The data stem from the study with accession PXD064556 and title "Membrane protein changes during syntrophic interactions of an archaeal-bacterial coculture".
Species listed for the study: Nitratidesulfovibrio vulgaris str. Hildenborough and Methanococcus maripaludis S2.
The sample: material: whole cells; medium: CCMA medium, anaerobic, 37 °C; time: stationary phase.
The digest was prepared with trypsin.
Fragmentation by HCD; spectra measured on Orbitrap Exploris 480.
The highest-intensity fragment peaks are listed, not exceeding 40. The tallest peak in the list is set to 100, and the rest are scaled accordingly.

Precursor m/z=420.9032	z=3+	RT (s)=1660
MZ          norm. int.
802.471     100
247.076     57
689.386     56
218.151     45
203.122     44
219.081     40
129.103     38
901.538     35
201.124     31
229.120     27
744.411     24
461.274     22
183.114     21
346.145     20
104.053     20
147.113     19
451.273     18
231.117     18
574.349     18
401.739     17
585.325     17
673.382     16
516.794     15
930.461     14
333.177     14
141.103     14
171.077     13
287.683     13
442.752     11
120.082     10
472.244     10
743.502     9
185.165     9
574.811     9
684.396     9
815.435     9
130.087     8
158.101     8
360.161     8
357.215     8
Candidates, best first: {"LDMVLDLKDAK": "99%"}
Modified residues: none | Precursor mass error: +6.5 ppm | Bond coverage: 9 of 10 | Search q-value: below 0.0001 | Species: Nitratidesulfovibrio vulgaris
Explained peaks:
- 104.053: imm(M)
- 129.103: y1-H2O
- 130.087: y1-NH3
- 147.113: y1
- 201.124: a2
- 203.122: internal MV-CO
- 218.151: y2
- 219.081: internal DM-CO
- 229.120: b2
- 231.117: internal MV
- 247.076: internal DM
- 287.683: y5^2+
- 333.177: y3
- 346.145: internal DMV
- 357.215: internal DLK
- 360.161: b3
- 401.739: y7^2+
- 451.273: y8^2+
- 461.274: y4
- 472.244: internal DLKD
- 516.794: y9^2+
- 689.386: y6
- 802.471: y7
- 901.538: y8